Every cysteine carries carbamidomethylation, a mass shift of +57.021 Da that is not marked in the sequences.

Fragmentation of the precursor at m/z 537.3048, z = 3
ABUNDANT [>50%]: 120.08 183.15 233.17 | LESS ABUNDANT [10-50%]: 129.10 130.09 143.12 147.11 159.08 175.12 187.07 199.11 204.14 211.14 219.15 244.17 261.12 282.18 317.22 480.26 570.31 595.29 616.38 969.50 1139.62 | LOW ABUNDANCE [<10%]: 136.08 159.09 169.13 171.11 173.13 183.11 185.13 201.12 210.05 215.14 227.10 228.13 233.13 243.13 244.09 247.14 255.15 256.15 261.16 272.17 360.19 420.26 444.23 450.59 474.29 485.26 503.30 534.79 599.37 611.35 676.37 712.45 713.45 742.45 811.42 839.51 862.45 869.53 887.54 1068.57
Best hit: FLPIAVGTAEHVLDK (prob. 0.99)
Modified residues: none | Elemental formula: C75H120N18O21 | Calculated mass: 1608.8875 Da | Precursor error: +3.1 ppm | Share of listed intensity explained: 38% | Backbone bonds with an ion: 8 of 14 | From protein: Peptidase_M13_N domain-containing protein (nep-17, O45569) | Organism: Caenorhabditis elegans | Cleavage: one end was not made by the enzyme
Marked peaks: y1 (147.11), y4 (474.29), y5 (611.35), y7 (811.42), y9 (969.50), y9^2 (485.26), y10 (1068.57), y10^2 (534.79), y11 (1139.62), y11^2 (570.31), y13^3 (450.59), b2 (261.16), y1-18 (129.10), y1-17 (130.09), a2 (233.17), internal-AVG (228.13), internal-PIA (282.18), immonium F (120.08)

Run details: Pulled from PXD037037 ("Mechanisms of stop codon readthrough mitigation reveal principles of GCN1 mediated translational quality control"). The study's record names Caenorhabditis elegans and Homo sapiens. Proteins were digested with trypsin. Note that the data were acquired on Q Exactive HF with HCD fragmentation.